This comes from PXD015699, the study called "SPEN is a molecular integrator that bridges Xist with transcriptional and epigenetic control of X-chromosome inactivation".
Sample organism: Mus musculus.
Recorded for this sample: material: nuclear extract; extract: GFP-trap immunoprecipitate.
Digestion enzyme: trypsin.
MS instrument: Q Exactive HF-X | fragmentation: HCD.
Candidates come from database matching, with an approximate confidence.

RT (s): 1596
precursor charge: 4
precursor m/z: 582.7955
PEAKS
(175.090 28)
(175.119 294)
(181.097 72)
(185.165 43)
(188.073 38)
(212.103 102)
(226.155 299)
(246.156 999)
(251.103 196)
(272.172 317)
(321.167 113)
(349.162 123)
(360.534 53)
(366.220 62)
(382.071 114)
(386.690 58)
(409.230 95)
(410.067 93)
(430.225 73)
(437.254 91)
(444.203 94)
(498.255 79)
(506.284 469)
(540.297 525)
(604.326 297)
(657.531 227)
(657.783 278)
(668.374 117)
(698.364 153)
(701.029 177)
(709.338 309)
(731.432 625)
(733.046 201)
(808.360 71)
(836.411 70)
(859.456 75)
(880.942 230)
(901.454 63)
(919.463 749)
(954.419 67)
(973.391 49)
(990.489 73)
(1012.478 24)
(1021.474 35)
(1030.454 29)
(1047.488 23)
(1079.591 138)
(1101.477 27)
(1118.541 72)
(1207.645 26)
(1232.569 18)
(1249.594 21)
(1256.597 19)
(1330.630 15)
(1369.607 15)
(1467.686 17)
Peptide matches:
- MPGGPKPGGGPGMGAPGGHPKPPHR	90%
Modifications: none | Calculated monoisotopic mass: 2327.1528 Da | Precursor error: +0.0 ppm | Share of listed intensity explained: 43% | Cleavages seen: 11 of 24 | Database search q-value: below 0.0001 | Organism: Mus musculus | Observed mass: 2327.153 Da | Order taken from the database: P2-K6, P7-G10, G14-A15, P16-H19, P20-K21, P23-H24
Peak labels: 175.119 y1 | 212.103 PGG internal | 349.162 PGGH internal | 360.534 y10+++ | 366.220 y6++ | 409.230 y3 | 437.254 PGGPK internal | 498.255 y15+++ | 506.284 y4 | 540.297 y10++ | 604.326 y12++ | 698.364 y14++ | 731.432 y6 | 733.046 y24+++ | 836.411 b10 | 880.942 y19++ | 990.489 b12 | 1079.591 y10 | 1207.645 y12 | 1232.569 b15-NH3 | 1249.594 b15